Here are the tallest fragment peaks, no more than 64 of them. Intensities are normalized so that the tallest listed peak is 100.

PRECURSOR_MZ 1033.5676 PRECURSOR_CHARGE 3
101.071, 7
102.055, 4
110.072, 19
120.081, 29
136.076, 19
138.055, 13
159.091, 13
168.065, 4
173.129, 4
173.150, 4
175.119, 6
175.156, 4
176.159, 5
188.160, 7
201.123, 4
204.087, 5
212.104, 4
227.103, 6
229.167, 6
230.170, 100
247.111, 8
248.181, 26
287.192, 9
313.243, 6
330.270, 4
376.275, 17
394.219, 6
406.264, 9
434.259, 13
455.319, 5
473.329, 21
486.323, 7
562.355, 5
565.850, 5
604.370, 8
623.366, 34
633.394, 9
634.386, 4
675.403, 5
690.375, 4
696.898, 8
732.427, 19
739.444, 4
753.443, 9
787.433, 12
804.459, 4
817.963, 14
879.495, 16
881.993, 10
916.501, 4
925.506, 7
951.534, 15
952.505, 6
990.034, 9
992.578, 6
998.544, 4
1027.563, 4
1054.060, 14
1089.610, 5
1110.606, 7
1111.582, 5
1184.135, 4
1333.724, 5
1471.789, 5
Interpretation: [TMT6plex]-GFPIK[TMT6plex]EDFLEQSEQLFGAK[TMT6plex]PM [secure, 99%]
Theoretical neutral mass: 3097.6767 Da
Error: +1.4 ppm
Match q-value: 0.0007
Protein match: Alpha-2-antiplasmin (SERPINF2, P28800)
Location: 172-192
Taxon: Bos taurus
Precursor neutral mass: 3097.681 Da
Termini: one end was not made by the enzyme
Residues whose order the peaks leave open: P3-E6, P20-M21
Ion assignments: 247.111 y2, 604.370 y3, 675.403 y4, 732.427 y5, 879.495 y6, 992.578 y7, 287.192 b1, 434.259 b2, 565.850 b6 2+, 623.366 b7 2+, 696.898 b8 2+, 753.443 b9 2+, 817.963 b10 2+, 881.993 b11 2+, 925.506 b12 2+, 990.034 b13 2+, 1054.060 b14 2+, 1110.606 b15 2+, 1184.135 b16 2+, 916.501 b12-H2O 2+, 406.264 a2, 1027.563 parent-H2O 3+, 486.323 internal GAK[TMT6plex], 633.394 internal FGAK[TMT6plex], 101.071 immonium Q, 102.055 immonium E, 120.081 immonium F, 230.170 intact tag

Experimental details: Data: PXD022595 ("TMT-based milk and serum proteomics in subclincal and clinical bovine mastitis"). Material from Bos taurus was analysed. Experimental condition: material: serum. The enzyme used for digestion was trypsin. The instrument in this experiment was Q Exactive.